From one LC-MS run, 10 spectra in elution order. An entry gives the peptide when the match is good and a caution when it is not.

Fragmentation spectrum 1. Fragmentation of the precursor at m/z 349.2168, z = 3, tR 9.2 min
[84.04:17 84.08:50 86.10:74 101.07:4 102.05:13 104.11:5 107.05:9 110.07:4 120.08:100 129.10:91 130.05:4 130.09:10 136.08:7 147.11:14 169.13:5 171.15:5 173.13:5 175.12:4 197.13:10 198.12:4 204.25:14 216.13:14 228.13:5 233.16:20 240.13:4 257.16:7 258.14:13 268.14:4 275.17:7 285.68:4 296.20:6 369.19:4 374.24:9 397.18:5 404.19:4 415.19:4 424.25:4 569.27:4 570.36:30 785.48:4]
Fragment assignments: 147.11 y1, 275.17 y2, 374.24 y3, 570.36 y5, 285.68 y5^2+, 785.48 y7, 129.10 y1-18, 130.09 y1-17, 257.16 y2-18, 258.14 y2-17, 233.16 a2, 169.13 PV-28 internal, 197.13 PV internal, 198.12 SK-18 internal, 216.13 SK internal, 228.13 VQ internal, 296.20 PVV internal, 424.25 PVVQ internal, 84.04 immonium Q-17, 84.08 immonium K-17, 86.10 immonium L/I, 101.07 immonium Q, 120.08 immonium F
First choice: FISKPVVQK
Chance of being right: 99%
Other contenders: -

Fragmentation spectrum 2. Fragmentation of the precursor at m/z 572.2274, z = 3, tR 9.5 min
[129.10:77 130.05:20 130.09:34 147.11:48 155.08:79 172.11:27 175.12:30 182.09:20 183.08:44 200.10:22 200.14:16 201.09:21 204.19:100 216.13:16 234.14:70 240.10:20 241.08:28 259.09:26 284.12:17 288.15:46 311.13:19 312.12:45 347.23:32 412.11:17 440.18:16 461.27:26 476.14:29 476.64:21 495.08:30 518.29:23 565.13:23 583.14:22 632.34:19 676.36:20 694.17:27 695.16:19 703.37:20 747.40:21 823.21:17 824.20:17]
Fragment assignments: 147.11 y1, 234.14 y2, 347.23 y3, 461.27 y4, 676.36 y6, 747.40 y7, 200.10 b2, 129.10 y1-18, 130.09 y1-17, 216.13 y2-18, 182.09 b2-18, 183.08 b2-17, 172.11 a2
First choice: QAEEAEEQANTNLSK, carrying an iron(III) ion in place of three protons (+52.911 Da) at an undetermined site
Chance of being right: 90%
Other contenders: -

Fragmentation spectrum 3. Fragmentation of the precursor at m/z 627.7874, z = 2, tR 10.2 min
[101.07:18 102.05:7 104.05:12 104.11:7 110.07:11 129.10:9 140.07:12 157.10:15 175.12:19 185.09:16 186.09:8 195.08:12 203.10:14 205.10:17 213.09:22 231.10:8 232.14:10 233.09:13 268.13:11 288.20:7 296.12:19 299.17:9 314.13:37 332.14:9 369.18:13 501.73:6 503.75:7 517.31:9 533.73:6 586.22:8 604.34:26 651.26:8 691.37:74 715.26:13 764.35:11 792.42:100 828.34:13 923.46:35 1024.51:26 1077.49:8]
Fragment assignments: 586.22 y4, 715.26 y5, 828.34 y6, 299.17 b3, 129.10 y1-18, 651.26 y5-64, 764.35 y6-64, 533.73 y8-18^2+, 1077.49 y9-64, 101.07 immonium Q, 102.05 immonium E, 104.05 immonium M
First choice: IGQQIEM(diox)EM(ox)K
Chance of being right: 40%
Other contenders: -

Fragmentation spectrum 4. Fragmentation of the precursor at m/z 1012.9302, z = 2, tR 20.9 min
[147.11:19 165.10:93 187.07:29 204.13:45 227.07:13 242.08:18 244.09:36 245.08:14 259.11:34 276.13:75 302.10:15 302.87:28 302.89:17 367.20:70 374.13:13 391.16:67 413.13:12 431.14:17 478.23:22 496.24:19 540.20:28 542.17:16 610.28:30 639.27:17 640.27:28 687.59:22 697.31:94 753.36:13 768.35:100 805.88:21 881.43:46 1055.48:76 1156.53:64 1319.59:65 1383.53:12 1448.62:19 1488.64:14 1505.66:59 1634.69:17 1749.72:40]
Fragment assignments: 147.11 y1, 204.13 y2, 367.20 y3, 496.24 y4, 610.28 y5, 697.31 y6, 768.35 y7, 881.43 y8, 1055.48 y9, 1156.53 y10, 1319.59 y11, 1448.62 y12, 1505.66 y13, 1634.69 y14, 1749.72 y15, 276.13 b2, 391.16 b3, 478.23 y4-18, 259.11 b2-17, 374.13 b3-17, 187.07 EG internal, 227.07 DE-18 internal, 244.09 QD internal, 245.08 DE internal, 302.10 DEG internal, 431.14 DEGE internal
First choice: FQDEGEYTC(pam)LASNEYGK
Chance of being right: 90%
Other contenders: -

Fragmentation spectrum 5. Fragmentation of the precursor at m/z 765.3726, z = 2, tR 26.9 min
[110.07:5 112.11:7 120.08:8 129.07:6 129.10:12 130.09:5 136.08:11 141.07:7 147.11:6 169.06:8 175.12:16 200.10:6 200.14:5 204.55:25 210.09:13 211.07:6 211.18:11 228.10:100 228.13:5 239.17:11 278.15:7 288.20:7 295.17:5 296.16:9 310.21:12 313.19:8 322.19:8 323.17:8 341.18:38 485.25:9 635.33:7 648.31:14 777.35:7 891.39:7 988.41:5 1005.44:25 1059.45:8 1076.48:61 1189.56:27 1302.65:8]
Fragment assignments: 175.12 y1, 322.19 y2, 485.25 y3, 648.31 y4, 777.35 y5, 891.39 y6, 1005.44 y7, 1076.48 y8, 1189.56 y9, 1302.65 y10, 228.10 b2, 341.18 b3, 988.41 y7-17, 1059.45 y8-17, 210.09 b2-18, 211.07 b2-17, 323.17 b3-18, 200.10 a2, 313.19 a3, 200.14 NL-28 internal, 228.13 NL internal, 120.08 immonium F, 136.08 immonium Y
First choice: (ac)-ANLLANNEYYFR
Chance of being right: 75%
Other contenders: -

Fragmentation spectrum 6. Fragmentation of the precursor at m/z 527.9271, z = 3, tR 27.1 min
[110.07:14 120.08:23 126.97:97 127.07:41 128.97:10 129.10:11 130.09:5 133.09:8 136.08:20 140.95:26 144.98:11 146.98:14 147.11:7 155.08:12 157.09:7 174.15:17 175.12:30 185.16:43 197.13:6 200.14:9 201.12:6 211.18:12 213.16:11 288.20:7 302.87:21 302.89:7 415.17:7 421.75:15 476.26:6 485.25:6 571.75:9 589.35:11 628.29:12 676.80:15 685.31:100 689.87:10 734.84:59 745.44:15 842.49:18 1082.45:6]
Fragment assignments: 175.12 y1, 485.25 y3, 571.75 y9^2+, 628.29 y10^2+, 685.31 y11^2+, 734.84 y12^2+, 213.16 b2, 676.80 y11-17^2+, 185.16 a2, 120.08 immonium F, 136.08 immonium Y
First choice: IVNLTENAGYYFR with a sodium ion in place of a proton (+21.982 Da); the site is not settled
Chance of being right: 90%
Other contenders: -

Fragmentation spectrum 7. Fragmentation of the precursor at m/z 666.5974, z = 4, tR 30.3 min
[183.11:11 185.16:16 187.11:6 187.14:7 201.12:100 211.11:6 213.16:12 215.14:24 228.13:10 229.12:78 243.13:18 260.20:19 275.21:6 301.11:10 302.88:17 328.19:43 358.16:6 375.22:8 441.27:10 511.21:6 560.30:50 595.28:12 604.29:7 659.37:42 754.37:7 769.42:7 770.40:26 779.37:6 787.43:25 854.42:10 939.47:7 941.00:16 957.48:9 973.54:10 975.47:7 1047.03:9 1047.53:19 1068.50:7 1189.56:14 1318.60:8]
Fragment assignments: 260.20 y2, 375.22 y3, 560.30 y5, 659.37 y6, 787.43 y7, 941.00 y17^2+, 1047.03 y19^2+, 229.12 b2, 328.19 b3, 441.27 b4, 769.42 y7-18, 770.40 y7-17, 211.11 b2-18, 201.12 a2, 185.16 LV-28 internal, 187.11 SV internal, 213.16 LV internal, 215.14 IE-28 internal, 228.13 VQ internal, 243.13 IE internal, 301.11 GQD internal, 1047.53 y19^2+ iso1
First choice: DLVIEPDVRPAFSSYSVQVGQDLK selected as M+1
Chance of being right: 90%
Other contenders: -

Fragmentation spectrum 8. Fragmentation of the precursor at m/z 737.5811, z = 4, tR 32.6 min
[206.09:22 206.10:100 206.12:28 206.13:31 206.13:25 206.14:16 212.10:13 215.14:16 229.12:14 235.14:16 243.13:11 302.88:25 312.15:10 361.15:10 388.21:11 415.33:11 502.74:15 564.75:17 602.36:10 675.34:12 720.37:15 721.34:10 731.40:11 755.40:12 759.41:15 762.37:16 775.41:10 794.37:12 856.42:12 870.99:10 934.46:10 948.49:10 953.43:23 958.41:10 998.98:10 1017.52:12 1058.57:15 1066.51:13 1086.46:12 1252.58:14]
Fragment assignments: 953.43 y8, 1066.51 y9, 1252.58 y10, 794.37 y13^2+, 958.41 b7, 1086.46 b8, 762.37 y13-64^2+
First choice: WQHFTEEQC(cam)LFSTWLSEKEDAM(ox)K selected as M+1
Chance of being right: 90%
Other contenders: -

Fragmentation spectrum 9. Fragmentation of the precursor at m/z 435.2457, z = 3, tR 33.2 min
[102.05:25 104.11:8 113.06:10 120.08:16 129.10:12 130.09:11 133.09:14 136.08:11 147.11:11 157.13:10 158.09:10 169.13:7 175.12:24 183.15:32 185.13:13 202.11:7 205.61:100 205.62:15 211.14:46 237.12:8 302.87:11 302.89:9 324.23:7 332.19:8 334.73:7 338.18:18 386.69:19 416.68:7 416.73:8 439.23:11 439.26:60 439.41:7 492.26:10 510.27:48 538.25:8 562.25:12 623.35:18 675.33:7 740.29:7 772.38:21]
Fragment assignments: 175.12 y1, 338.18 y2, 439.23 y3, 510.27 y4, 623.35 y5, 211.14 b2, 324.23 b3, 439.26 b4, 158.09 y1-17, 492.26 y4-18, 183.15 a2, 157.13 AL-28 internal, 185.13 AL internal, 102.05 immonium E, 136.08 immonium Y
First choice: (+26)-LALDLEIATYR
Chance of being right: 65%
Other contenders: (+26)-LALDIEIATYR, probability 25%

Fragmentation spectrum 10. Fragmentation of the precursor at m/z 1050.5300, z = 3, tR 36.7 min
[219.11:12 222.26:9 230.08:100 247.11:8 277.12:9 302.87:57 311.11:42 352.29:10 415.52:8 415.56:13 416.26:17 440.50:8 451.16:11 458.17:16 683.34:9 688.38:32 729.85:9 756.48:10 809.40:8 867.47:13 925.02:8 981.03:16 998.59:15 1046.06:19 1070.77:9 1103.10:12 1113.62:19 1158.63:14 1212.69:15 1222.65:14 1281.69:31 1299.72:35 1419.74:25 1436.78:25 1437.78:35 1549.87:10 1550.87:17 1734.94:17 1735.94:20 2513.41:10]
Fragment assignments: 416.26 y3, 756.48 y6, 998.59 y8, 1113.62 y9, 1212.69 y10, 1299.72 y11, 1436.78 y12, 1549.87 y13, 1734.94 y15, 1046.06 y18^2+, 311.11 b2, 458.17 b3, 247.11 b2-64, 1437.78 y12 iso1, 1550.87 y13 iso1, 1735.94 y15 iso1
First choice: YM(ox)FETQQLDQLGQLHSVDELNLLQLR selected as M+2
Chance of being right: 30%
Other contenders: YM(ox)FETQ(deam)QLDQLGQLHSVDELNLLQLR selected as M+1, probability 25%; YM(ox)FETQQ(deam)LDQLGQLHSVDELNLLQLR selected as M+1, probability 20%; YM(ox)FETQQLDQLGQ(deam)LHSVDELNLLQLR selected as M+1, probability 10%

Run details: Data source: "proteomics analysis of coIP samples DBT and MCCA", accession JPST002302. Species: Mus musculus. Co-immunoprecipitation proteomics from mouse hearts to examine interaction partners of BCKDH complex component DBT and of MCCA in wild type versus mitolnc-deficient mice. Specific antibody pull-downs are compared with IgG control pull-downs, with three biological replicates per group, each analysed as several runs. Sample details: genotype: wild type; treatment: anti-MCCA antibody pull-down. Digestion enzyme: trypsin. These are HCD spectra acquired on Q Exactive.